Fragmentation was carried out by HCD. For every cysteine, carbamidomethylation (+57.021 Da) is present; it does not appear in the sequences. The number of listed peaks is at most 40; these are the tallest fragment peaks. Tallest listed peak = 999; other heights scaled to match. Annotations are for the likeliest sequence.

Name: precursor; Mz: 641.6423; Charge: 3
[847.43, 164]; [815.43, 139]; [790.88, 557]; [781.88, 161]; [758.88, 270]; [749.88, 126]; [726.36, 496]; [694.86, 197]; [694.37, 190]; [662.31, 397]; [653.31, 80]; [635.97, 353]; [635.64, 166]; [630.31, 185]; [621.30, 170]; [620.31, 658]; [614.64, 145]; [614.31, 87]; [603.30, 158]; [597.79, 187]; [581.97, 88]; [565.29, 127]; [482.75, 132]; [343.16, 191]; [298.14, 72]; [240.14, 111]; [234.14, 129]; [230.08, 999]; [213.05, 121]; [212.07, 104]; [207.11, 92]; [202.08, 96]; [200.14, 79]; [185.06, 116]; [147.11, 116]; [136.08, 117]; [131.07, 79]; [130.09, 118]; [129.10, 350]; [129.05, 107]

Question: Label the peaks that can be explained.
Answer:
  147.11 y1
  234.14 y2
  482.75 y8(2+)
  597.79 y10(2+)
  662.31 y11(2+)
  726.36 y12(2+)
  790.88 y13(2+)
  847.43 y14(2+)
  565.29 y14(3+)
  603.30 y15(3+)
  230.08 b2
  343.16 b3
  129.10 y1-H2O
  130.09 y1-NH3
  630.31 y11-CH4SO(2+)
  653.31 y11-H2O(2+)
  694.37 y12-CH4SO(2+)
  758.88 y13-CH4SO(2+)
  781.88 y13-H2O(2+)
  815.43 y14-CH4SO(2+)
  212.07 b2-H2O
  213.05 b2-NH3
  202.08 a2
  620.31 precursor-CH4SO(3+)
  635.64 precursor-H2O(3+)
  635.97 precursor-NH3(3+)
  694.86 y12-CH4SO(2+) iso1

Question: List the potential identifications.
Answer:
  DNLEKETEGLRQEM[Oxidation]SK (confidence 99%)